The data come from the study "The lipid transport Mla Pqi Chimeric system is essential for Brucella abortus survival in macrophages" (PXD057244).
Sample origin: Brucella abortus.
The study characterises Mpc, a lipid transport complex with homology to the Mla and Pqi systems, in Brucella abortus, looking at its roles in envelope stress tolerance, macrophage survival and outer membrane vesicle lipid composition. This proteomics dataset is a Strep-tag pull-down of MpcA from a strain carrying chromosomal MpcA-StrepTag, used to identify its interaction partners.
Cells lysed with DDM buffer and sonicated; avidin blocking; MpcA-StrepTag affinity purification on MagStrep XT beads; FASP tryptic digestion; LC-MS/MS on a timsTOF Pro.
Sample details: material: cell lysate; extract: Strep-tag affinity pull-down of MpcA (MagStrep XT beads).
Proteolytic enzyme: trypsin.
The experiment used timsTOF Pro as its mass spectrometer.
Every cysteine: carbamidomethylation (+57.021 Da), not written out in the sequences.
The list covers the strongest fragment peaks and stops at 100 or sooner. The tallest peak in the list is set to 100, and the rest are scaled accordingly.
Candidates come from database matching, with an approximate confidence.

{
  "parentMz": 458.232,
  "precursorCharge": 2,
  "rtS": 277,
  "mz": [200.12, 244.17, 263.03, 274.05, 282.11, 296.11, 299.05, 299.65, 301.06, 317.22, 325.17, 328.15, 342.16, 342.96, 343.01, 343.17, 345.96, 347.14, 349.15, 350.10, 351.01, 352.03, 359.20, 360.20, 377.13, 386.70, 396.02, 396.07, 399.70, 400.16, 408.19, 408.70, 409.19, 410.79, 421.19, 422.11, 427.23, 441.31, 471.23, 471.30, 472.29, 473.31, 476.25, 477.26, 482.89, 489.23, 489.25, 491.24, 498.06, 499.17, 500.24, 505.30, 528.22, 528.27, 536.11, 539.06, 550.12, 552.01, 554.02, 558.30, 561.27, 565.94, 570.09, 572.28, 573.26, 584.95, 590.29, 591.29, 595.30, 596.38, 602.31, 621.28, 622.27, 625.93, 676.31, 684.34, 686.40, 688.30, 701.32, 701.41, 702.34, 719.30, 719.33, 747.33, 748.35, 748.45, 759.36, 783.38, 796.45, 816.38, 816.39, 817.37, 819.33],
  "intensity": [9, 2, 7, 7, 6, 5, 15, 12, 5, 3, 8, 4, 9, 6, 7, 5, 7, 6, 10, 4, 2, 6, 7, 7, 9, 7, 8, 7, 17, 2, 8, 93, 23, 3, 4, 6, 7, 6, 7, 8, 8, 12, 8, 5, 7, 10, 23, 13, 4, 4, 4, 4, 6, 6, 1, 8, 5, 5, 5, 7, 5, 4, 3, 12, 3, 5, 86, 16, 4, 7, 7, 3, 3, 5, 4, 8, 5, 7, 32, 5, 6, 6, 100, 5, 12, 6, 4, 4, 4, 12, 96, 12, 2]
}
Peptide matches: {"VPETEAGGR": 0.99}
Modifications: none; Calculated monoisotopic mass: 914.4458 Da; Bonds covered: 5 of 8; Organism: Brucella abortus; Stretches of unproven order: A6-R9
Labelled peaks:
328.15 → internal PET
343.17 → y4-NH3
360.20 → y4
399.70 → y8-H2O²⁺
408.70 → y8²⁺
427.23 → b4
471.23 → y5-H2O
489.25 → y5
572.28 → y6-H2O
573.26 → y6-NH3
590.29 → y6
701.32 → y7-H2O
719.33 → y7
816.39 → y8